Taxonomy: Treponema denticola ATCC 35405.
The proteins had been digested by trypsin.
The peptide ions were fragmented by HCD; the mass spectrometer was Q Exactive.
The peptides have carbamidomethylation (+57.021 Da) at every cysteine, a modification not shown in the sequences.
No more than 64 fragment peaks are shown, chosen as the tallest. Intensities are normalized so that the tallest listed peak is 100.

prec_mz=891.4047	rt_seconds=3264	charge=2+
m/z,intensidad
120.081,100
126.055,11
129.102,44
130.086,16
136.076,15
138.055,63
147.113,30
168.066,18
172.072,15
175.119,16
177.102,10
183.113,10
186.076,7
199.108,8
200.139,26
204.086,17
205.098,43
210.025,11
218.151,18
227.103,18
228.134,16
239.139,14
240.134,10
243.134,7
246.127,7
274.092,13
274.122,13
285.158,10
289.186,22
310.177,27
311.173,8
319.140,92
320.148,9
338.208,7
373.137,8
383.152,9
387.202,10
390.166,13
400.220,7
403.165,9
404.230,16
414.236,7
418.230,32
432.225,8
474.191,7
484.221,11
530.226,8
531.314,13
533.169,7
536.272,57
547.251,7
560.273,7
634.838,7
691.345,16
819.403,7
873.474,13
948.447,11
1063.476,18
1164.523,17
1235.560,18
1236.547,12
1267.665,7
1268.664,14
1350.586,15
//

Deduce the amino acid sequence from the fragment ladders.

The precursor, m/z 891.4047 with charge state 2+, has neutral mass 1780.795 Da.

y series, reading in from the C-terminus, initial value water plus a proton (19.018):
y1 147.113: +128.095 = K
y2 218.151: +71.038 = A
y3 289.186: +71.035 = A
y4 418.230: +129.044 = E
y5 531.314: +113.084 = L/I
y6 691.345: +160.031 = C(+57.02)
y7 819.403: +128.058 = Q
y8 948.447: +129.044 = E
y9 1063.476: +115.029 = D
y10 1164.523: +101.047 = T
y11 1235.560: +71.037 = A
y12 1350.586: +115.026 = D
MH+ minus the last y ion: 431.22 = an unassigned stretch

The b series goes from the N-terminus, and its starting value is a proton (1.007):
b2 205.098: +204.091 = tentatively F + G, order unknown
b3 319.140: +114.042 = N
b4 432.225: +113.085 = L/I
b5 547.251: +115.026 = D

Partial sequence: <204.091>NLDATDEQCLEAAK. Mass does not tell L from I, so L stands for either.

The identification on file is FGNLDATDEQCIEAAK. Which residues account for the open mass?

FG accounts for the 204.091 gap (calc. 204.090).
Calculated mass 1780.794 Da; observed 1780.795 Da.

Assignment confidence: 99%
Fragment ions:
120.081,imm(F)
129.102,y1-H2O+
130.086,y1-NH3+
147.113,y1+
172.072,internal-GN
177.102,a2+
200.139,y2-H2O+
205.098,b2+
218.151,y2+
228.134,internal-NL
243.134,internal-IE
246.127,internal-CI-CO
274.122,internal-CI
285.158,internal-GNL
289.186,y3+
319.140,b3+
373.137,internal-DEQ
400.220,y4-H2O+
403.165,internal-CIE
404.230,a4+
418.230,y4+
432.225,b4+
530.226,b5-NH3+
531.314,y5+
533.169,internal-DEQC
547.251,b5+
691.345,y6+
819.403,y7+
948.447,y8+
1063.476,y9+
1164.523,y10+
1235.560,y11+
1350.586,y12+